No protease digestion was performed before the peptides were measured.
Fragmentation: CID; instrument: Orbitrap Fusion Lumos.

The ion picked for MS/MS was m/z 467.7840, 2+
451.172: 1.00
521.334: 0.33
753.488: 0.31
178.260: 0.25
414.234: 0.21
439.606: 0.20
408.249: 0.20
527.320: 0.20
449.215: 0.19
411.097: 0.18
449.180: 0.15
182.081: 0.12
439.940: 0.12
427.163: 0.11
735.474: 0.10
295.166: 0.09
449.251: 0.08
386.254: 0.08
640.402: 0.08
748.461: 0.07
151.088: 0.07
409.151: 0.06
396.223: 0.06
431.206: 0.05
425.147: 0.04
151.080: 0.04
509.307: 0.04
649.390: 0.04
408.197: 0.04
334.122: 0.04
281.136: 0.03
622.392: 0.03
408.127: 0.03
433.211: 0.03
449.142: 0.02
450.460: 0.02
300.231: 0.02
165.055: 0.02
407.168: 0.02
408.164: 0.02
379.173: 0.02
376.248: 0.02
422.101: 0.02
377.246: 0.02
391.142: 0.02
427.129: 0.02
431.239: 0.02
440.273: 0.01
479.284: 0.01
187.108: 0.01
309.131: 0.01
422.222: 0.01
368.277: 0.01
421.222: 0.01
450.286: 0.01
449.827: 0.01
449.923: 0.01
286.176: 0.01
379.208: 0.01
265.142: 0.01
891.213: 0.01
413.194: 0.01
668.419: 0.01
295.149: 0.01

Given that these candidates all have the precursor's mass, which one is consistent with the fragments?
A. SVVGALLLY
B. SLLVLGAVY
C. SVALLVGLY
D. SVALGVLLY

Chosen: A (SVVGALLLY). For the b and y ions, the match counts are 12 for A, 2 for B, 6 for C and 8 for D.

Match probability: 99%
Matched peaks:
182.08	y1
187.11	b2
286.18	b3
295.17	y2
396.22	b5-H2O
408.25	y3
414.23	b5
509.31	b6-H2O
521.33	y4
527.32	b6
622.39	b7-H2O
640.40	b7
649.39	y6
735.47	b8-H2O
748.46	y7
753.49	b8